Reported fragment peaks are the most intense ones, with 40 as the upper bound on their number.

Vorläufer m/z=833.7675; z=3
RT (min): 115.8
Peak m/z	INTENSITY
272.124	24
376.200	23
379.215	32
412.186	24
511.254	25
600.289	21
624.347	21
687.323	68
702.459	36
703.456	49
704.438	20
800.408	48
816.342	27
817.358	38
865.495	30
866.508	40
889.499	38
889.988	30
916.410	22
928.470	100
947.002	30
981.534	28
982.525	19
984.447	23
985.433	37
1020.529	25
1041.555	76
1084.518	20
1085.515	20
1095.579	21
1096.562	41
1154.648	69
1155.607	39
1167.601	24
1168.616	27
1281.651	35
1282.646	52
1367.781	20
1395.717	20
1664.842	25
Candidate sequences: {"VGDTSFDLPEANVLIQISSHGGSR": 0.90}
PTMs: none
Chemical formula: C107H171N31O38
Precursor mass error: +16.2 ppm
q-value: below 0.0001
From protein: General transcription and DNA repair factor IIH helicase/translocase subunit XPB (ERCC3, P19447)
Taxon: Homo sapiens
Labelled peaks: {"272.12": "b3", "376.20": "y4", "412.19": "int. PEAN", "511.25": "int. PEANV", "600.29": "y6", "687.32": "y7", "800.41": "y8", "889.50": "y17^2+", "928.47": "y9", "947.00": "y18^2+", "1020.53": "y19^2+", "1041.56": "y10", "1154.65": "y11"}

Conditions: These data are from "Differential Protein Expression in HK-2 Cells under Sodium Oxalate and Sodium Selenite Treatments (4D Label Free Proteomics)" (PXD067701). Sample origin: Homo sapiens. Sample details: strain: HK-2; material: cells. The proteins underwent trypsin digestion. The mass spectrometer used was Q Exactive, with HCD as the fragmentation method.